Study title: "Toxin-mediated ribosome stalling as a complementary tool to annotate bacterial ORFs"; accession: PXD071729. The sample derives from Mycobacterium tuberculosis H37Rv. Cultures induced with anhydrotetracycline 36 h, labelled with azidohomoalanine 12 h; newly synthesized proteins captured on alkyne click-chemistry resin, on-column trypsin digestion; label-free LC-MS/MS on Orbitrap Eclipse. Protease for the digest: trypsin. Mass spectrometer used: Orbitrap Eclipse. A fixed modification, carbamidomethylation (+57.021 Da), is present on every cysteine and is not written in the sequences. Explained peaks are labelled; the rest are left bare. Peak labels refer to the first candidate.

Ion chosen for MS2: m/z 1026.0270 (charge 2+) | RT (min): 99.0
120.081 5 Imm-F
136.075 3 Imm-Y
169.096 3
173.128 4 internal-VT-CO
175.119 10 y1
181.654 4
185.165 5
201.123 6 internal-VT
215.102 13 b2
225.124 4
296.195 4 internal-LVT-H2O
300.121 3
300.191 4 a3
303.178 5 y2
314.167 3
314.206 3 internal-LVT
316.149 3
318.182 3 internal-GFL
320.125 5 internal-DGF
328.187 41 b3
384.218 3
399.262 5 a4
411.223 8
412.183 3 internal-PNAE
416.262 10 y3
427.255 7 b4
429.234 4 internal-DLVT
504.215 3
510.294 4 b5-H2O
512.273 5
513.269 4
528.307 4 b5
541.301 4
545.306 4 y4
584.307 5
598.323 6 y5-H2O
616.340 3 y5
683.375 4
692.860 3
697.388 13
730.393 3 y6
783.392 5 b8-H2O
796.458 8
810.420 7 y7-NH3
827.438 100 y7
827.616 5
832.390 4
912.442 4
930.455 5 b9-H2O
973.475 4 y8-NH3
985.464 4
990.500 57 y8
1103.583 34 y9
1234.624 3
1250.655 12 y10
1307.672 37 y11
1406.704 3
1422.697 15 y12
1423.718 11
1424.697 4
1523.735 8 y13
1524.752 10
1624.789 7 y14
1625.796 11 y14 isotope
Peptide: VDLVTTDGFLYPNAELQR
Probability: 0.99
Modifications: none
Calculated mass: 2050.0371 Da
Precursor error: +1.1 ppm
Bonds covered: 16 of 17
Protein: Pantothenate kinase (coaA, P9WPA7)